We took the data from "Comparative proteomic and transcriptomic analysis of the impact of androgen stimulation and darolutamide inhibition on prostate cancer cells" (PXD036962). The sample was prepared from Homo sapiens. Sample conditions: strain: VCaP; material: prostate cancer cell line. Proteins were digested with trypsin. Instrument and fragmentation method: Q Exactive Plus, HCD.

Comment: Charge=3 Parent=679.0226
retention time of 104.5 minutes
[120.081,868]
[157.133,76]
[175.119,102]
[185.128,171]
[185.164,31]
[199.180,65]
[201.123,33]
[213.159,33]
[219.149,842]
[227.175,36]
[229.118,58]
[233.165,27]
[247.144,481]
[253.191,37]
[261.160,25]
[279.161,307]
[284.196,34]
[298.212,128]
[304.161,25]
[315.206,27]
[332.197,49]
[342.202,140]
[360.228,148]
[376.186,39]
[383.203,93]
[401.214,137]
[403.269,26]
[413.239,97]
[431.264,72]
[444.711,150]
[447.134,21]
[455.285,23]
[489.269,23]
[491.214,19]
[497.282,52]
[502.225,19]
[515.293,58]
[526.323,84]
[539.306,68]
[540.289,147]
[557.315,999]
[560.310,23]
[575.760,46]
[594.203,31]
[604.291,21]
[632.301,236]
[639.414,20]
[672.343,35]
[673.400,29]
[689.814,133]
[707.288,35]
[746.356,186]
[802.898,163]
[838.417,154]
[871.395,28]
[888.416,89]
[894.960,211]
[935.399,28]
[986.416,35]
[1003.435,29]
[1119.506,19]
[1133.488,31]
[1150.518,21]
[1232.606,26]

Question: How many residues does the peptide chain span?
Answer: 17 amino acid residues.

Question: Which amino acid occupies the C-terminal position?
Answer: R = arginine.

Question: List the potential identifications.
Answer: FVLALLDLFDSEDPRER
ID confidence: 99%

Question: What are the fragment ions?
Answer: [(120.081, "immonium F"), (157.133, "int LA-CO"), (175.119, "y1"), (185.128, "int LA"), (185.164, "int VL-CO"), (199.180, "int LL-CO"), (201.123, "int LD-CO"), (213.159, "int VL"), (219.149, "a2"), (227.175, "int LL"), (229.118, "int LD"), (233.165, "int LF-CO"), (247.144, "b2"), (261.160, "int LF"), (279.161, "y4^2"), (284.196, "int VLA"), (298.212, "int LAL"), (304.161, "y2"), (342.202, "int LLD"), (360.228, "b3"), (376.186, "int DLF"), (383.203, "int PRE"), (403.269, "a4"), (413.239, "int ALLD"), (431.264, "b4"), (444.711, "y7^2"), (447.134, "int DSED"), (455.285, "int LLDL"), (489.269, "int LDLF"), (491.214, "int DLFD"), (502.225, "y8^2"), (539.306, "y4-H2O"), (540.289, "y4-NH3"), (557.315, "y4"), (575.760, "y9^2"), (632.301, "y10^2"), (672.343, "y5"), (689.814, "y11^2"), (746.356, "y12^2"), (802.898, "y13^2"), (838.417, "y14^2"), (871.395, "y7-NH3"), (888.416, "y7"), (894.960, "y15^2"), (986.416, "y8-NH3"), (1003.435, "y8"), (1133.488, "y9-NH3"), (1150.518, "y9")]

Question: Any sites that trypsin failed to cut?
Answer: 1 found, after R15.

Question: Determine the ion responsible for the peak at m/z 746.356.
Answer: The peak at m/z 746.356 comes from y12^2, that is, the last 12 residues (LDLFDSEDPRER), charge 2+.

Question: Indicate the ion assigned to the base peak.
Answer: m/z 557.315 is identified as y4, representing the last 4 residues (PRER), charge 1+.